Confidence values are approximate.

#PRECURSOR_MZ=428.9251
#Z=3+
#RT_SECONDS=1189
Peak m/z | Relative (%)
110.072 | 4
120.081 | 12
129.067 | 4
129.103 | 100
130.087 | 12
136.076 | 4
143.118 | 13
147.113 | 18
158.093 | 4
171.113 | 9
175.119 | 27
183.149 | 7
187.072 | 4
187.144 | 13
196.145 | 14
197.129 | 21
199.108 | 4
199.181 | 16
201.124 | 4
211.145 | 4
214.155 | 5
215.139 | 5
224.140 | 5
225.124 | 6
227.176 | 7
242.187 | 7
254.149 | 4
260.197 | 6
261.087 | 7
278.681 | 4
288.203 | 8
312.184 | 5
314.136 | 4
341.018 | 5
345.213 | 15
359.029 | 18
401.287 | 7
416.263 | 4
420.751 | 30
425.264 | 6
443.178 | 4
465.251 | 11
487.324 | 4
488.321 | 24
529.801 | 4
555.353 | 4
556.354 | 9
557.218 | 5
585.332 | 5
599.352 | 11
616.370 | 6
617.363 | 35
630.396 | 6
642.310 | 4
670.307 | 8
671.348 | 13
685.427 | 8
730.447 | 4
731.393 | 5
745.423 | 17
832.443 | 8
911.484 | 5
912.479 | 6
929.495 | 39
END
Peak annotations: 175.12 (y1) | 288.20 (y2) | 401.29 (y3) | 488.32 (y4) | 745.42 (y6) | 529.80 (y9(2+)) | 227.18 (b2) | 158.09 (y1-NH3) | 599.35 (y5-NH3) | 199.18 (a2)
Interpretation: LLELAEQSLLR [near certain, 98%]
Mods: none
Formula: C57H101N15O18
Mass error: +6.7 ppm
Share of listed intensity explained: 18%
Bonds covered: 6 of 10
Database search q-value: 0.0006
Protein match: PRAME family member 12 (PRAMEF12, O95522)
Position in protein: 9-19
Species: Homo sapiens
Observed mass: 1283.753 Da
Probably co-isolated: ILKPTDENLLK (3+, m/z 428.59): 147.11 (y1) | 260.20 (y2) | 487.32 (y4) | 616.37 (y5) | 731.39 (y6) | 832.44 (y7) | 911.48 (b8) | 929.50 (y8)

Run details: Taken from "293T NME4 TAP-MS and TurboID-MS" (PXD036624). Sample: Homo sapiens. Experimental condition: strain: HEK293T; material: cells; treatment: bait: NME4. Digest: trypsin. Instrument = Q Exactive HF; fragmentation = HCD.